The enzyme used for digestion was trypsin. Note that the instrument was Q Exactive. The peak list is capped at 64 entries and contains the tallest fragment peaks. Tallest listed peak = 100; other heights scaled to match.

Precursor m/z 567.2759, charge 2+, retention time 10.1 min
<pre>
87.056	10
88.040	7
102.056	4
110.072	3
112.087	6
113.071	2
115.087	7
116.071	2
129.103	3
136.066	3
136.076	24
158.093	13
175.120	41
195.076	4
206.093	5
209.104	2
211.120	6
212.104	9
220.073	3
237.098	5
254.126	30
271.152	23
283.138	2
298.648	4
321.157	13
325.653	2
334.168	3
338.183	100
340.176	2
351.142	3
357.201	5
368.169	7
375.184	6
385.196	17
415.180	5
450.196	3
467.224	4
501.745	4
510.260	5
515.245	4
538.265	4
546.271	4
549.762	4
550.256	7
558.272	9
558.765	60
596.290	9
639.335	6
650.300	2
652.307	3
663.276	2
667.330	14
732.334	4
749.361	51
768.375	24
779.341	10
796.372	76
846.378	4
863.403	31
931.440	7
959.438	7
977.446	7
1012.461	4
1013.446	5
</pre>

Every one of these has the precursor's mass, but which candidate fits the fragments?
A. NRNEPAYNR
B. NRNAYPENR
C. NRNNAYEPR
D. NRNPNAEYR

Chosen: D (NRNPNAEYR). Ion types: b and y; matched: 8 for A, 8 for B, 8 for C and 17 for D.

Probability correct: 0.99
Identified fragments: 338.18: y(2); 796.37: b(7); 558.77: p-NH3^2; 749.36: y(6); 175.12: y(1); 863.40: y(7); 254.13: b(2)-NH3; 768.38: a(7); 136.08: Y immonium; 271.15: b(2); 385.20: b(3); 667.33: b(6); 158.09: y(1)-NH3; 321.16: y(2)-NH3; 87.06: a(1); 779.34: b(7)-NH3; 558.27: p-H2O^2; 212.10: internal-NP; 596.29: b(5); 959.44: b(8); 931.44: a(8); 368.17: b(3)-NH3; 639.34: a(6); 375.18: y(6)^2; 112.09: R-NH3 immonium; 510.26: y(8)^2; 357.20: a(3); 102.06: E immonium; 501.75: y(8)-NH3^2; 298.65: b(5)^2; 467.22: y(3); 846.38: y(7)-NH3; 538.27: y(4); 732.33: y(6)-NH3; 334.17: b(6)^2; 652.31: y(5); 450.20: y(3)-NH3; 650.30: b(6)-NH3; 325.65: b(6)-NH3^2